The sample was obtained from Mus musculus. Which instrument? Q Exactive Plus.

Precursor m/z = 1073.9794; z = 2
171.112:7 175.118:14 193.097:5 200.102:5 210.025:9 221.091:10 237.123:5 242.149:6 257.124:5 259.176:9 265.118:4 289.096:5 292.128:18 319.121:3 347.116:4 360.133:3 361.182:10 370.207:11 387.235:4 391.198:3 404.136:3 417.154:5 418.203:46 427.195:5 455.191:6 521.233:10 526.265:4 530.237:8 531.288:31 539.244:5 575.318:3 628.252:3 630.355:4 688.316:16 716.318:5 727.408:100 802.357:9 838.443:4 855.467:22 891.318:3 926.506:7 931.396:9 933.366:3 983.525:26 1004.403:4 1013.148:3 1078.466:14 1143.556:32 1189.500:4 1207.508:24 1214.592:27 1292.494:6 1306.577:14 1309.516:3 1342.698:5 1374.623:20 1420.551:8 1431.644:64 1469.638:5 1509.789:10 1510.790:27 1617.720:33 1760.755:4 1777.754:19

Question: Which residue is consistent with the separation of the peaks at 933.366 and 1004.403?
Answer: Gap: 71.037 | Match: alanine (A) | Residue mass: 71.037

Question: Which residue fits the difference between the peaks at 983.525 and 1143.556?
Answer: The match is cysteine (C) with carbamidomethylation: gap 160.031, residue mass 160.031.

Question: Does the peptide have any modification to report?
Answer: Yes, record carbamidomethylation on C5, carbamidomethylation on C8 and carbamidomethylation on C10.

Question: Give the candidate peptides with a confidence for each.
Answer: {"LGAQC(+57.02)WGC(+57.02)AC(+57.02)GAQPVLGGER": "very high"}

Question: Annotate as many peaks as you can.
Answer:
- y1, 175.118
- y3, 361.182
- y4, 418.203
- y5, 531.288
- y6, 630.355
- y7, 727.408
- y8, 855.467
- y9, 926.506
- y10, 983.525
- y11, 1143.556
- y12, 1214.592
- y13, 1374.623
- y14, 1431.644
- y15, 1617.720
- y16, 1777.754
- b2, 171.112
- b3, 242.149
- b4, 370.207
- b5, 530.237
- b6, 716.318
- b8, 933.366
- b9, 1004.403
- b12, 1292.494
- b13, 1420.551
- y8-NH3, 838.443
- a6, 688.316
- internal AQ, 200.102
- internal GAQ, 257.124
- internal QC(+57.02), 289.096
- internal C(+57.02)W-CO, 319.121
- internal C(+57.02)W, 347.116
- internal AQC(+57.02), 360.133
- internal C(+57.02)WG, 404.136
- internal GAQC(+57.02), 417.154

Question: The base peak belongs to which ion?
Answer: m/z 727.408 is assigned as y7, that is, the last 7 residues (PVLGGER), charge 1+.